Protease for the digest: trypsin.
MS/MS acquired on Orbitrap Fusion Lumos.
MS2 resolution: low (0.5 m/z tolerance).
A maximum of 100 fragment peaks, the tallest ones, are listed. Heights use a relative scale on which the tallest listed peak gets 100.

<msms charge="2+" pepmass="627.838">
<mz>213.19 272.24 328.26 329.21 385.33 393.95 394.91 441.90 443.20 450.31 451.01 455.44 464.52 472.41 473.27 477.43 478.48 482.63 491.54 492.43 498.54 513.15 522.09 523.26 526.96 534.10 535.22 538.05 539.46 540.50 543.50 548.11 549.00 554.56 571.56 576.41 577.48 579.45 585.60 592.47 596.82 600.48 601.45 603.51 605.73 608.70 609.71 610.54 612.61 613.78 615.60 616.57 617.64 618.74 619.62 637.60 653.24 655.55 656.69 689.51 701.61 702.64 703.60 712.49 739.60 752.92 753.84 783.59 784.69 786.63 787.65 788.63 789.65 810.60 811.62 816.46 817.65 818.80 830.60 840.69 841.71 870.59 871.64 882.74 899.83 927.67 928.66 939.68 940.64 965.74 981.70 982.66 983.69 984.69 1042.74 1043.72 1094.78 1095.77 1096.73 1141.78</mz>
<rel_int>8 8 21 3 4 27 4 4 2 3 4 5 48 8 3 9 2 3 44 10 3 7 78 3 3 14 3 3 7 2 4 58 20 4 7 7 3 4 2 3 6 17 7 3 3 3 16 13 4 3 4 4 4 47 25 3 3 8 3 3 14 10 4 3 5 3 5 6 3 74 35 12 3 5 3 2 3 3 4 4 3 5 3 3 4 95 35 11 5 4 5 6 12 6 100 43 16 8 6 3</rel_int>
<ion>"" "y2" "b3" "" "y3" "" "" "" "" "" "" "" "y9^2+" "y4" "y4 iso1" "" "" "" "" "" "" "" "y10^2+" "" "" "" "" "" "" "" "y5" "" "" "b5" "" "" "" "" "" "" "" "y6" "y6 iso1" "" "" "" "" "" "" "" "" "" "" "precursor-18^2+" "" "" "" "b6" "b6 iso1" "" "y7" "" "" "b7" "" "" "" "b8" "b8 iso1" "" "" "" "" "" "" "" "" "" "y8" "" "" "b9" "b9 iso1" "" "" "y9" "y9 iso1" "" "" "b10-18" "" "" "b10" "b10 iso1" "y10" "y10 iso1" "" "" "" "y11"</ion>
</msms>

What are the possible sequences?
IVDPETGASLPR (prob. 0.99)